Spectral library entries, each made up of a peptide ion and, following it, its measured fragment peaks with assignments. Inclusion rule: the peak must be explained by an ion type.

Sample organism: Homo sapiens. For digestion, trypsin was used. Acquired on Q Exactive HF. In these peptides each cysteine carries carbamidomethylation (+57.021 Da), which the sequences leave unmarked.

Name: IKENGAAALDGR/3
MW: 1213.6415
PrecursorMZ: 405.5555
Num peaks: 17
102.056 3 imm(E)
115.087 14 int. AA-CO
143.082 3 int. AA
158.092 13 y1-NH3
175.119 16 y1
215.114 4 y2-NH3
230.630 3 y4^2
232.140 100 y2
330.141 3 y3-NH3
347.166 52 y3
460.251 32 y4
531.288 31 y5
585.303 3 y6-NH3
602.325 23 y6
613.330 4 b6
667.336 5 b7-NH3
684.361 4 b7
Confidence in the match: very high